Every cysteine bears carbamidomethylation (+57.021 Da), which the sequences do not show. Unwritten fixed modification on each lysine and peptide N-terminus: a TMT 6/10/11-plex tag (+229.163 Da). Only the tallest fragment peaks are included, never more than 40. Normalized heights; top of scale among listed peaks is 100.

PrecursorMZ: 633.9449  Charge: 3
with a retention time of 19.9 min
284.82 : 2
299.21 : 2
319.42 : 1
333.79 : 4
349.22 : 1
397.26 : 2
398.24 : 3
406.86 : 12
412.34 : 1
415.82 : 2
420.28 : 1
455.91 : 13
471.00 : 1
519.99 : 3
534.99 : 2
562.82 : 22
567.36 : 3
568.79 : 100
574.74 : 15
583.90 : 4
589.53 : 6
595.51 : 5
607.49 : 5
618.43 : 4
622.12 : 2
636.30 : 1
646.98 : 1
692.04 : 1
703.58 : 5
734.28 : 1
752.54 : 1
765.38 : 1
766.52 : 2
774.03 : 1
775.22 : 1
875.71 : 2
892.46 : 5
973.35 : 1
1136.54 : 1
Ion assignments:
mz,ion
567.36,y5
397.26,b1
333.79,b3++
398.24,b4++
455.91,b5++
519.99,b6++
583.90,b7++
1136.54,y10-H3PO4
568.79,y10-H3PO4++
703.58,y12-H3PO4++
406.86,b5-H3PO4++
574.74,b7-H2O++
618.43,b8-H3PO4++
Putative IDs:
* S(+79.97)LREDQQS(+79.97)FTGSR, probability 0.98
Modifications: phosphorylation on S1 and phosphorylation on S8 | Calculated mass: 1898.8128 Da | Precursor error: +0.0 ppm | Backbone bonds with an ion: 7 of 12 | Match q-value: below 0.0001 | Measured neutral mass: 1898.813 Da

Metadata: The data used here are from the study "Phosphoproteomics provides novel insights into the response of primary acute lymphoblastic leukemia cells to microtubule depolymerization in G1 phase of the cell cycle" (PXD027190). Sample origin: Homo sapiens. Experimental condition: strain: ALL-5 primary acute lymphoblastic leukemia cells; material: cells (G1 phase, elutriated); health: acute lymphoblastic leukemia; medium: Iscove's Modified Dulbecco's Medium with supplements; extract: phosphopeptide enriched (TiO2 and Fe-NTA). Proteins were digested with trypsin. Note that the instrument was Orbitrap Fusion Lumos. Fragments were measured at unit resolution, so match them within 0.5 m/z.